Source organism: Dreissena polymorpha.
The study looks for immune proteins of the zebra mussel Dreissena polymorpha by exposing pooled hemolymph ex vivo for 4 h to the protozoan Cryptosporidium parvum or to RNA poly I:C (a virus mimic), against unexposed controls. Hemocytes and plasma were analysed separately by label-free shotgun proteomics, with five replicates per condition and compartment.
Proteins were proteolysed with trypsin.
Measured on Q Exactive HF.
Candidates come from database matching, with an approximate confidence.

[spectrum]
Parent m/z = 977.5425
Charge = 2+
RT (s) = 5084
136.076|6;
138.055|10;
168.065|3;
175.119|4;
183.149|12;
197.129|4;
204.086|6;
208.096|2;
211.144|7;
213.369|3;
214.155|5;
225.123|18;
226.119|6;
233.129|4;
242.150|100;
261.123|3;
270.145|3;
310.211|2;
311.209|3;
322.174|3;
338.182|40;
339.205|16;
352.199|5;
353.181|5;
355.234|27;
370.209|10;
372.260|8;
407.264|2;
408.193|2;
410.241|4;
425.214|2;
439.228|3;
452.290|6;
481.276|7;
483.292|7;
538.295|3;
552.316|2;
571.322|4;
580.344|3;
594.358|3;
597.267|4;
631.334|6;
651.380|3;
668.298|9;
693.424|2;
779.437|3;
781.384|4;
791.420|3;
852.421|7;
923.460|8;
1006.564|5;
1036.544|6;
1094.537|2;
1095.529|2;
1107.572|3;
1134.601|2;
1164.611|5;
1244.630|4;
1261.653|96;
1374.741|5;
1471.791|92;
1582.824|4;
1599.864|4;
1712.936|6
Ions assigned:
175.12	y1
338.18	y2
597.27	y5
668.30	y6
781.38	y7
852.42	y8
923.46	y9
1036.54	y10
1107.57	y11
1164.61	y12
1261.65	y13
631.33	y13²⁺
1374.74	y14
1471.79	y15
1599.86	y16
1712.94	y17
242.15	b2
355.23	b3
483.29	b4
580.34	b5
693.42	b6
1244.63	y13-NH3
1582.82	y16-NH3
791.42	y16-H2O²⁺
225.12	b2-NH3
214.16	a2
183.15	int PI-CO
211.14	int PI
226.12	int QP
339.21	int LQP
370.21	int QLQ
410.24	int PGALA
452.29	int LQPI
481.28	int PGALAA
136.08	imm. Y
Likeliest peptide: IQLQPIPGALAAIASGDYR, 99%
Mods: none
Chemical formula: C88H144N24O26
Theoretical neutral mass: 1953.0684 Da
Share of listed intensity explained: 84%
Bond coverage: 15 of 18
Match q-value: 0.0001
Observed mass: 1953.070 Da